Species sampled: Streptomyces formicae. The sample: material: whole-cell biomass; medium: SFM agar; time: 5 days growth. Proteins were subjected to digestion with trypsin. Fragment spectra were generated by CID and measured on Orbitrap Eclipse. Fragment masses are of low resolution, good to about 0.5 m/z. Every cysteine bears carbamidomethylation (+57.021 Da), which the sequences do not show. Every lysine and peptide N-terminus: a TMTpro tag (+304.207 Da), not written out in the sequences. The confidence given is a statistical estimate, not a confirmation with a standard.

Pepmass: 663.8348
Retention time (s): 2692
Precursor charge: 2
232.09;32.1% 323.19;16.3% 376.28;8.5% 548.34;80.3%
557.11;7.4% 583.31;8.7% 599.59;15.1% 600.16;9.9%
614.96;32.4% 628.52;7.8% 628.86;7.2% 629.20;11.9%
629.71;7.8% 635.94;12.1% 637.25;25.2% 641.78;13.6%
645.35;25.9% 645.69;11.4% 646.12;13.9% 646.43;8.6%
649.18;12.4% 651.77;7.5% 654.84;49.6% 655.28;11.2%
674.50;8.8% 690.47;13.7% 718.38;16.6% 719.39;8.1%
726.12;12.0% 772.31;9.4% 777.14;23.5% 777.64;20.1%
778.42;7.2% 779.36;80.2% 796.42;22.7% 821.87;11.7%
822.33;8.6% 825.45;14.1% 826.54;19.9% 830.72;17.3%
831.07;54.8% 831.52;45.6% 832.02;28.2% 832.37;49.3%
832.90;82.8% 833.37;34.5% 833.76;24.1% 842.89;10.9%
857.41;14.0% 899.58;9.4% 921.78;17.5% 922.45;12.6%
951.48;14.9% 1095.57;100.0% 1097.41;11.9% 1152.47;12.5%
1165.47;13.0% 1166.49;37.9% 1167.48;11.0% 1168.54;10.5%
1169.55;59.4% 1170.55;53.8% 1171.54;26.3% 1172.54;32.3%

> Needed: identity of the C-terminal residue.
R, arginine.

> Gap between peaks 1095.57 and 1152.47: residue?
The distance between the peaks is 56.90, which fits the residue mass of glycine (G), 57.02.

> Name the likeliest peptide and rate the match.
AGDTFPSDGR
Estimated confidence: 0.99

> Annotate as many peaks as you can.
232.09 y(2), 376.28 b(1), 548.34 b(3), 654.84 prec-H2O++, 779.36 y(7), 796.42 b(5), 951.48 y(9), 1095.57 b(8), 1152.47 b(9)

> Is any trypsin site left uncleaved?
Missed sites: 0.

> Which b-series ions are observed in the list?
b1, b3, b5, b8 and b9.